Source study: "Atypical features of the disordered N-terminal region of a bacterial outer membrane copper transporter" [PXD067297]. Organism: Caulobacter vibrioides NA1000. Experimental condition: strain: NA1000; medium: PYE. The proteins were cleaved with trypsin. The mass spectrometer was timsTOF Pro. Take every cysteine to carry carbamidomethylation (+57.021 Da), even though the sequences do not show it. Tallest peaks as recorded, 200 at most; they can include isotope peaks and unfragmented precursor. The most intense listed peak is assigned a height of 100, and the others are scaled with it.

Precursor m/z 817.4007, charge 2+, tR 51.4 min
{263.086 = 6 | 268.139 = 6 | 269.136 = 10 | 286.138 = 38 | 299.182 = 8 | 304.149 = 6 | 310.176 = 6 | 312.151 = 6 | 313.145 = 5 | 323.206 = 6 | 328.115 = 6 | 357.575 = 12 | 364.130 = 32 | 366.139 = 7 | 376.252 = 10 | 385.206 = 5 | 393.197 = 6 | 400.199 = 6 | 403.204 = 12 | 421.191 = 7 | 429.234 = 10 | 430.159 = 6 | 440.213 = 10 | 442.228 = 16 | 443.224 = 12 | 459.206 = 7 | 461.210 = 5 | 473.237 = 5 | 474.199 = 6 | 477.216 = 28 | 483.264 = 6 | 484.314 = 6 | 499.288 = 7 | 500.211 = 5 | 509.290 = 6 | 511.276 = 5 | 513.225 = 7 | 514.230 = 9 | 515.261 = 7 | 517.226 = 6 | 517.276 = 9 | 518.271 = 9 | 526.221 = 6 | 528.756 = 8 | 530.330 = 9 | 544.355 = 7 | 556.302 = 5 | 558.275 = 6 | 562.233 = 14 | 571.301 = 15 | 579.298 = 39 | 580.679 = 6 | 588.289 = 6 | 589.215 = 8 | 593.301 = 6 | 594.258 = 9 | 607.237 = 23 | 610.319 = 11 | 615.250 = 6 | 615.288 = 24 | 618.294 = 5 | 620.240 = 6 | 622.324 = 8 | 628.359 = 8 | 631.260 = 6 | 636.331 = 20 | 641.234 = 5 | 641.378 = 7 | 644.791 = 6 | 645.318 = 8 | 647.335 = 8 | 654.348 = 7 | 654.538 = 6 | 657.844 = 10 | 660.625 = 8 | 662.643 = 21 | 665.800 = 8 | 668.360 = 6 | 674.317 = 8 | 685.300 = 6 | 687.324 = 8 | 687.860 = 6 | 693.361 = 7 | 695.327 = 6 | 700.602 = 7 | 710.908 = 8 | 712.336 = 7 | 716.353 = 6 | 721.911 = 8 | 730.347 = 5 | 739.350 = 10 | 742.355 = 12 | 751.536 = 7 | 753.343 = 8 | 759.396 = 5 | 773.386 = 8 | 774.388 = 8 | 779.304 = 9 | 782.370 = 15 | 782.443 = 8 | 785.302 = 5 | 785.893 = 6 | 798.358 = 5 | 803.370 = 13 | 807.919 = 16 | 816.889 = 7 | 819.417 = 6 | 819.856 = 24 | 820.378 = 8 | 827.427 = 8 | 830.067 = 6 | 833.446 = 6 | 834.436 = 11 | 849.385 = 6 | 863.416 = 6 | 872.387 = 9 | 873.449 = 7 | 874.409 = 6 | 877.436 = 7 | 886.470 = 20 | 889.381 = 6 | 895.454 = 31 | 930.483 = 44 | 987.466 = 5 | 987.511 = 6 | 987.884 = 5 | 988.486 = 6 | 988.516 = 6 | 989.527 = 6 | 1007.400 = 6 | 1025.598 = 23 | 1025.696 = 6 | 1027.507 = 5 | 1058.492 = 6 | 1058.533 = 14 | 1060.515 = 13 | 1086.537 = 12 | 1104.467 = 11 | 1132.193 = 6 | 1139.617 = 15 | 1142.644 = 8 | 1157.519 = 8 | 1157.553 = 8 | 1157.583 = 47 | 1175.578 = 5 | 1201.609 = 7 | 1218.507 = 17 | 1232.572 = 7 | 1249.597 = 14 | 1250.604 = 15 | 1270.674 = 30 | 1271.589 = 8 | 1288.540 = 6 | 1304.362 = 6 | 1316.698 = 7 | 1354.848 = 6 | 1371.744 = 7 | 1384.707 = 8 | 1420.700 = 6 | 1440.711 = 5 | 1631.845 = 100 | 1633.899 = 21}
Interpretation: DVAVGPDGAIYVLTDE
Chance of being right: 99%
Other possibilities: none close
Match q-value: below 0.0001
Taxon: Caulobacter vibrioides
Fragment assignments:
| m/z | ion |
|---|---|
| 263.086 | y2 +DE |
| 364.130 | y3 +T |
| 477.216 | y4 +L |
| 739.350 | y6 +YV |
| 1249.597 | y12 |
| 286.138 | b3 +DVA |
| 385.206 | b4 +V |
| 442.228 | b5 +G |
| 782.370 | b9 |
| 895.454 | b10 +I |
| 1058.533 | b11 +Y |
| 1157.583 | b12 +V |
| 1270.674 | b13 +L |
| 459.206 | y4-H2O |
| 558.275 | y5-H2O |
| 834.436 | y7-H2O |
| 877.436 | b10-H2O |
| 429.234 | internal-VLTD |
| 1250.604 | y12 13C |